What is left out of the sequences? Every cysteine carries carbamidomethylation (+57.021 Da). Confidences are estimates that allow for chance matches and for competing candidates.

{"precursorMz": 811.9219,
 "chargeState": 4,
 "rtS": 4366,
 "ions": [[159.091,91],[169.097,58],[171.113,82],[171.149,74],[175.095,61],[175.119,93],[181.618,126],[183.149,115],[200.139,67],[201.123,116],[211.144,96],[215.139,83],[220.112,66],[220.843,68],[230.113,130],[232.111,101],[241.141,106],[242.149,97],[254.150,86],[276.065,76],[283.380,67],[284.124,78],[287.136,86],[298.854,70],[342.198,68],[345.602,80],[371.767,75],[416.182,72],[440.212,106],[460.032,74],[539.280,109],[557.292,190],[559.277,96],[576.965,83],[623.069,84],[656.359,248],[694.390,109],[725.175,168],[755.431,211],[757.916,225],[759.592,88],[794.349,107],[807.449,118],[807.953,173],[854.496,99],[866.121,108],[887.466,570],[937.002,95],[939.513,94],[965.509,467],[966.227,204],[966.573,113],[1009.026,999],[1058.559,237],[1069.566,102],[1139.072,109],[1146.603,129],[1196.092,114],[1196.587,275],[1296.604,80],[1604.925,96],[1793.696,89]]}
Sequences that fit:
1. VTDGALVVVDCVSGVCVQTETVLRQAIAER | 0.90
Calculated monoisotopic mass: 3243.6591 Da
Mass error: -0.2 ppm
Explained intensity: 55%
Protein: Eukaryotic translation elongation factor 2 (eEF2, P13060)
Taxon: Drosophila melanogaster
Precursor neutral mass: 3243.658 Da
Residues whose order the peaks leave open: V1-T2, D3-L6, D10-C11, Q18-E29
Peak labels: [(1009.026, "y18 2+"), (887.466, "y15 2+"), (965.509, "y17 2+"), (1196.587, "y21 2+ isotope"), (656.359, "b7"), (1058.559, "y19 2+"), (757.916, "y13 2+"), (755.431, "b8"), (557.292, "b6"), (807.953, "y14 2+ isotope"), (230.113, "internal-QT"), (807.449, "y14 2+"), (201.123, "b2"), (1196.092, "y21 2+"), (539.280, "b6-H2O"), (854.496, "b9"), (242.149, "internal-GAL"), (937.002, "y16 2+"), (175.119, "y1"), (287.136, "y2-NH3"), (276.065, "internal-DC")]

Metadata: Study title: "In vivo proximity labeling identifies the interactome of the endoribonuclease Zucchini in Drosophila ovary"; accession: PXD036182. Sample species: Drosophila melanogaster. Recorded for this sample: material: ovary; extract: streptavidin-enriched biotinylated peptides. Peptides were produced with trypsin as the protease. Fragment spectra were generated by HCD and measured on Orbitrap Eclipse.